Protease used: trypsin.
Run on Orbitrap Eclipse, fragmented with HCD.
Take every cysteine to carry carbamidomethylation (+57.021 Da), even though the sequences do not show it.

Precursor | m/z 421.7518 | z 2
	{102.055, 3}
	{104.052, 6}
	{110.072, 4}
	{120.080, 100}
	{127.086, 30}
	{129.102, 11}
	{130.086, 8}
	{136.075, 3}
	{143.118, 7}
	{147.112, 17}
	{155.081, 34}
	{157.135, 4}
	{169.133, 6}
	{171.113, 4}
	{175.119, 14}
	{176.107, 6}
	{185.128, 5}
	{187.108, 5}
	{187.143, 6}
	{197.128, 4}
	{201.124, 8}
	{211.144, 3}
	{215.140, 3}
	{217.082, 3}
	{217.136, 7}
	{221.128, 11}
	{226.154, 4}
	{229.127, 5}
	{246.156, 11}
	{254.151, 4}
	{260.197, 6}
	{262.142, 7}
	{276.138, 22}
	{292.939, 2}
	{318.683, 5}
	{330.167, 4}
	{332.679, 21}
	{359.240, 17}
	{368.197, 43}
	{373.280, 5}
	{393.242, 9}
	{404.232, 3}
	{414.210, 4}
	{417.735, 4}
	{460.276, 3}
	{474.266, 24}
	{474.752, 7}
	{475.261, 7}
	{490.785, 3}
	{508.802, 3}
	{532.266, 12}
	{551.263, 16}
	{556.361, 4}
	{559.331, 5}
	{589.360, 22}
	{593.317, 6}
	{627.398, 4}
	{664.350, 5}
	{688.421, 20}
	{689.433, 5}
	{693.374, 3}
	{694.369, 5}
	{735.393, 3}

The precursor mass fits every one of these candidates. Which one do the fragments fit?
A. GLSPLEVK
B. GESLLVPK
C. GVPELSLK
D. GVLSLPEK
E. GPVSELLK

Answer: E
Counting the matched b and y ions gives 3 for A, 2 for B, 5 for C, 2 for D and 8 for E.

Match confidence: 0.99
Peak annotations: {"147.112": "y1+", "260.197": "y2+", "373.280": "y3+", "589.360": "y5+", "688.421": "y6+", "393.242": "y7++", "155.081": "b2+", "254.151": "b3+", "129.102": "y1-H2O+", "130.086": "y1-NH3+", "127.086": "a2+", "226.154": "a3+", "330.167": "internal SEL", "102.055": "immonium E"}
Likely also present: RGEAHLAVNDFDLAR, charge 4, m/z 421.72; its peaks: y1+ 175.119, y2+ 246.156, y3+ 359.240, b4+ 414.210, y4+ 474.266, b6+ 664.350, b7+ 735.393